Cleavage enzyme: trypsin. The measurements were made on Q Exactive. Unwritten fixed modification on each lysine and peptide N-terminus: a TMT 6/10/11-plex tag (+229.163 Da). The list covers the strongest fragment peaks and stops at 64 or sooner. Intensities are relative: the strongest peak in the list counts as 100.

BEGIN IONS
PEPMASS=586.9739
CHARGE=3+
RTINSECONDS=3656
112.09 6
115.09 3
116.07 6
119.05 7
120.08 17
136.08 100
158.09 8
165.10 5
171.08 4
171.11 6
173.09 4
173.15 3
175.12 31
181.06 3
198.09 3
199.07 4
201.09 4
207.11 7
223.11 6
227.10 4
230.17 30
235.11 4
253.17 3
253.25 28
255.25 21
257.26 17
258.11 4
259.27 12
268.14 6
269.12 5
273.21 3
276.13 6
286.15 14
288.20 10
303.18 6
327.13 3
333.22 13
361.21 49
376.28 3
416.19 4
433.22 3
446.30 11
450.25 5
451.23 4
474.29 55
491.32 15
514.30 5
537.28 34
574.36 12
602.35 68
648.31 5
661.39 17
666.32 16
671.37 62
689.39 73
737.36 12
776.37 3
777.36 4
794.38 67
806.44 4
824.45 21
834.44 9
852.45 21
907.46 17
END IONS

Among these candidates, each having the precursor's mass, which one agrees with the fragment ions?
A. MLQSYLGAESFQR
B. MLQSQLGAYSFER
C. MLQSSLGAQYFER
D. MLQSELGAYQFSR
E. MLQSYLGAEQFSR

A.

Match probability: 99%
Labelled peaks: immonium Y = 136.08 | b4 = 689.39 | b3 = 602.35 | y7 = 794.38 | b4-18 = 671.37 | b2 = 474.29 | b1 = 361.21 | y4 = 537.28 | y1 = 175.12 | whole tag = 230.17 | a5 = 824.45 | b5 = 852.45 | immonium F = 120.08 | a4 = 661.39 | y8 = 907.46 | y5 = 666.32 | y2-17 = 286.15 | a1 = 333.22 | a3 = 574.36 | y6 = 737.36 | a2 = 446.30 | b5-18 = 834.44 | y1-17 = 158.09 | internal SF-28 = 207.11 | internal LG = 171.11 | immonium R-17 = 112.09 | y2 = 303.18 | internal FQ = 276.13 | y3 = 450.25 | y5-18 = 648.31 | internal GAE = 258.11 | internal SF = 235.11 | internal AE-28 = 173.09 | y7-17 = 777.36 | internal AE = 201.09 | y3-17 = 433.22 | y7-18 = 776.37